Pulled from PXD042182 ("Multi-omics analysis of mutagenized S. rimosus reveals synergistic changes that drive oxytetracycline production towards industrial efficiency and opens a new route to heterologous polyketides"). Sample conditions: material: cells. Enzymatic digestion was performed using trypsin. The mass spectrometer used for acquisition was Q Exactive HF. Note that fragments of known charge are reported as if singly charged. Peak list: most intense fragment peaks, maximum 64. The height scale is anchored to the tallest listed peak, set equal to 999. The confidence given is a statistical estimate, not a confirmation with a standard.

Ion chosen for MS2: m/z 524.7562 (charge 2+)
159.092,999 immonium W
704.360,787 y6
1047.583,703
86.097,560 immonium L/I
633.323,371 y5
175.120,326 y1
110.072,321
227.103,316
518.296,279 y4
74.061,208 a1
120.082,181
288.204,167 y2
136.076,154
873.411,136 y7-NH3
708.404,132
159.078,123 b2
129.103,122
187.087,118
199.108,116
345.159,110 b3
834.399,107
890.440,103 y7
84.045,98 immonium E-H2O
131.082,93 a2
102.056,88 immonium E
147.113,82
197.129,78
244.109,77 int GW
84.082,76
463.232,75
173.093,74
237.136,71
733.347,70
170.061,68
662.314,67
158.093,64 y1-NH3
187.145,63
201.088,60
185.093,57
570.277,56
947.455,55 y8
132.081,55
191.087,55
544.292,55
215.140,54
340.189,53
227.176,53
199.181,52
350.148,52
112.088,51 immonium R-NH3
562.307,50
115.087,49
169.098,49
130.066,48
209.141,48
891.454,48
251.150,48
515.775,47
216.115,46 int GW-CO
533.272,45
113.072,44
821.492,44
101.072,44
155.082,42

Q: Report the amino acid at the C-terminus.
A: R = arginine.

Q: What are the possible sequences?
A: TGWADTELR (0.99)

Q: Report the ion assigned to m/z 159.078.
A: m/z 159.078 is b2: the first 2 residues (TG), charge 1+.

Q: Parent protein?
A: Xaa-Pro aminopeptidase (pepPI, A0ABY3Z1R9), residues 38 to 46.

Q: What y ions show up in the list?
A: y1, y2, y4, y5, y6, y7 and y8.